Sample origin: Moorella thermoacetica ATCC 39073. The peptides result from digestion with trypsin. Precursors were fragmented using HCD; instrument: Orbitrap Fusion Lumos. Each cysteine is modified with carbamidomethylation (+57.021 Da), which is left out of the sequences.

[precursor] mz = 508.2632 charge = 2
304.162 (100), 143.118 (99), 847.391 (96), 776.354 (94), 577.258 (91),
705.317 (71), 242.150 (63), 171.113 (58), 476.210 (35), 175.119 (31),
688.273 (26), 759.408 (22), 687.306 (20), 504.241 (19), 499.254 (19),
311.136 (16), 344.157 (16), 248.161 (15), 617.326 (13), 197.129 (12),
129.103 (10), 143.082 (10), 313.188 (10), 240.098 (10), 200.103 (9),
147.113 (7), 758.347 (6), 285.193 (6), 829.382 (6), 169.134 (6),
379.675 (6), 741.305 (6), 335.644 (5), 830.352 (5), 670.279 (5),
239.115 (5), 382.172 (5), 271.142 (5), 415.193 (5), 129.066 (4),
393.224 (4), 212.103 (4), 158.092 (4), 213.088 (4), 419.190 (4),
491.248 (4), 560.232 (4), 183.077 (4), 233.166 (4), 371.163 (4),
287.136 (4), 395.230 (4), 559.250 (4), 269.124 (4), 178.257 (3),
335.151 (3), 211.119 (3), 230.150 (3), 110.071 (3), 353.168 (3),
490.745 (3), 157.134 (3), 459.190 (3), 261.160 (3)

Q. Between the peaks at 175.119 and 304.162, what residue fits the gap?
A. The match is glutamate (E): gap 129.043, residue mass 129.043.

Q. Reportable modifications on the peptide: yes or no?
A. None to report.

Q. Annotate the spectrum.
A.
- 175.119: y_1
- 304.162: y_2
- 504.241: y_4
- 617.326: y_5
- 158.092: y_1-17
- 287.136: y_2-17
- 415.193: y_3-18
- 239.115: b_2-18
- 240.098: b_2-17
- 311.136: b_3-17
- 382.172: b_4-17
- 499.254: p-18^2
- 271.142: int(QAA)

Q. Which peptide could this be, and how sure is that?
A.
* QQAAIAEER - 0.99
Probable co-eluting peptide: GLAAQTGDER (2+, m/z 509.25): b_2 171.113, b_3 242.150, b_4 313.188, y_3 419.190, y_4 476.210, y_5 577.258, y_6 705.317, y_7 776.354, y_8 847.391